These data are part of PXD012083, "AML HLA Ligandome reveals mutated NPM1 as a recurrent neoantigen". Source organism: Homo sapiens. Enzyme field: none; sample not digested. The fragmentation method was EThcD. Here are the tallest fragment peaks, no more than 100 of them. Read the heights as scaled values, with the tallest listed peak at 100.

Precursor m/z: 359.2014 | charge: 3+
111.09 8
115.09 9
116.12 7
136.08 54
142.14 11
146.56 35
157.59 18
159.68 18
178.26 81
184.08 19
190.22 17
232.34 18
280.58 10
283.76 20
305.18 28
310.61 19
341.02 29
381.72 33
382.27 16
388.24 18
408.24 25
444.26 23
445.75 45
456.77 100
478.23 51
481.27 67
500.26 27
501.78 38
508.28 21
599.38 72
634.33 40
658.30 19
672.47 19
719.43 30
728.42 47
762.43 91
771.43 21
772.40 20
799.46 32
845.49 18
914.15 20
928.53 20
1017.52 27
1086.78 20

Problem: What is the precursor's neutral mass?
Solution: 1074.582 Da, where the mass equals 3 times (m/z − 1.00728).

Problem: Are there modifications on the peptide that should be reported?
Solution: No, none to report.

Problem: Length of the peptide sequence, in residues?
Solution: 9 amino acid residues.

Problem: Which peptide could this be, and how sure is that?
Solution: YPAERKQAL 0.99

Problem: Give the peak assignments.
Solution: {"y8^2+": 456.77, "c6": 762.43, "z5": 599.38, "c8^2+": 481.27, "Y immonium": 136.08, "c4": 478.23, "z6": 728.42, "c7^2+": 445.75, "c5": 634.33, "c6^2+": 381.72, "z7": 799.46, "y7^2+": 408.24}

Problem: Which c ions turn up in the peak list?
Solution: c4, c5, c6, c7 and c8.